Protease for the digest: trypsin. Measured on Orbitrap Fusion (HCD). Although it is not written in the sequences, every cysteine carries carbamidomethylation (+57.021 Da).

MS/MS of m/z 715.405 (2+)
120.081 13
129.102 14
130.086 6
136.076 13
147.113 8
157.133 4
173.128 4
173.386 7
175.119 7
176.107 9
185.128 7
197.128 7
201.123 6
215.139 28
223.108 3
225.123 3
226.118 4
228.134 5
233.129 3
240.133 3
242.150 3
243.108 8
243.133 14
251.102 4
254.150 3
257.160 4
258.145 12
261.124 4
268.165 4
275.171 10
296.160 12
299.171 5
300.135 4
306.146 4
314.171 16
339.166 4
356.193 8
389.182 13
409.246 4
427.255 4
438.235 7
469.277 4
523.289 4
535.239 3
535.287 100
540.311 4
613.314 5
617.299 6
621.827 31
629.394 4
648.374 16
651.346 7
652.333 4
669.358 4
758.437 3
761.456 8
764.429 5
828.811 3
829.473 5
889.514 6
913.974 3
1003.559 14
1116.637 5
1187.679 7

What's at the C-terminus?
The residue is lysine (K).

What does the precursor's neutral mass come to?
1428.795 Da = 2 × (m/z − 1.00728).

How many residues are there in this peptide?
12 amino acid residues.

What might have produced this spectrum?
EIALNQLIPYQK (99%)

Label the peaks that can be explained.
| m/z | ion |
|---|---|
| 535.29 | y_4 |
| 215.14 | a_2 |
| 314.17 | b_3 |
| 648.37 | y_5 |
| 243.13 | b_2 |
| 129.10 | y_1-H2O |
| 1003.56 | y_8 |
| 136.08 | imm Y |
| 389.18 | PYQ internal |
| 258.15 | y_2-NH3 |
| 296.16 | b_3-H2O |
| 275.17 | y_2 |
| 243.11 | NQ internal |
| 356.19 | LNQ internal |
| 761.46 | y_6 |
| 147.11 | y_1 |
| 1187.68 | y_10 |
| 185.13 | IA internal |
| 651.35 | b_6-H2O |
| 438.24 | y_3 |
| 130.09 | y_1-NH3 |
| 889.51 | y_7 |
| 228.13 | LN internal |
| 299.17 | ALN internal |
| 764.43 | b_7-H2O |
| 1116.64 | y_9 |
| 157.13 | IA-CO internal |
| 469.28 | LNQL internal |
| 409.25 | b_4-H2O |
| 261.12 | PY internal |
| 652.33 | b_6-NH3 |
| 523.29 | b_5-H2O |
| 427.26 | b_4 |
| 257.16 | y_2-H2O |
| 669.36 | b_6 |
| 242.15 | QL internal |
| 225.12 | b_2-H2O |
| 233.13 | PY-CO internal |

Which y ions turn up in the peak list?
y1, y2, y3, y4, y5, y6, y7, y8, y9 and y10.

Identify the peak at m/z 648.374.
The signal at m/z 648.374 is annotated y_5: the last 5 residues (IPYQK), charge 1+.